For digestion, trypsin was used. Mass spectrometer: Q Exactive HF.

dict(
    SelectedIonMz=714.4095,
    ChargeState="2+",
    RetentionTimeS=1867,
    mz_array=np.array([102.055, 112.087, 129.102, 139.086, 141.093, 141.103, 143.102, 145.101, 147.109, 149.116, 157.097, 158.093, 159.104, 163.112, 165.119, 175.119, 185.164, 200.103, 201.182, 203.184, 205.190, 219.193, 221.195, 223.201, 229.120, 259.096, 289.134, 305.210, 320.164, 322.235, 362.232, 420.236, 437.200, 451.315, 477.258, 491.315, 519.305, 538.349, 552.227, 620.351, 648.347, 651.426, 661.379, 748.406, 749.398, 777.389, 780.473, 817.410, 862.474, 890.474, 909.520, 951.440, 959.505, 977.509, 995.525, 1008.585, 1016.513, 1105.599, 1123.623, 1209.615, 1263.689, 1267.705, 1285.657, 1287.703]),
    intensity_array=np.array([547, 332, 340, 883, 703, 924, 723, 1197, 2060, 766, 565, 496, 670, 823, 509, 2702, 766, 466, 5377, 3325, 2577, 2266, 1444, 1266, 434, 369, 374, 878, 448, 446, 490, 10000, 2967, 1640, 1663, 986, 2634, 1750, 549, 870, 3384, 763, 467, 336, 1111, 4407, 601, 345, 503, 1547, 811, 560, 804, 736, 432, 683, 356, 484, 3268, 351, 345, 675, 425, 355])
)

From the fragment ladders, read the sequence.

The precursor is at m/z 714.4095, its charge is 2+, and its neutral mass is 1426.804 Da.

Starting from water plus a proton (19.018), the y series reads from the C-terminus:
y1 451.315: +432.297 = K(+304.21)
y2 538.349: +87.034 = S
y3 651.426: +113.077 = L/I
y4 780.473: +129.047 = E
y5 909.520: +129.047 = E
y6 1008.585: +99.065 = V
Whole peptide (MH+) minus the last y ion: 419.23 = D with the terminal +304.21

From the N-terminus, the b series, with one proton (1.007) as its origin:
b1 420.236: +419.229 = D with the terminal +304.21
b2 519.305: +99.069 = V
b3 648.347: +129.042 = E
b4 777.389: +129.042 = E
b5 890.474: +113.085 = L/I
b6 977.509: +87.035 = S
From the last b ion up to MH+ less water: 432.29 = K(+304.21)

The matching peptide is [+304.2054]-DVEELSK[+304.2054]; 1426.813 Da is its calculated mass. The steps do not tell L from I, so the letters chosen there are not shown by the ladders.

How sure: probable, 95%
Fragment matches: 102.055 [immonium E], 305.210 [cleaved tag], 420.236 [b1], 451.315 [y1], 491.315 [a2], 519.305 [b2], 538.349 [y2], 620.351 [a3], 648.347 [b3], 651.426 [y3], 749.398 [a4], 777.389 [b4], 780.473 [y4], 862.474 [a5], 890.474 [b5], 909.520 [y5], 959.505 [b6-H2O], 977.509 [b6], 1008.585 [y6]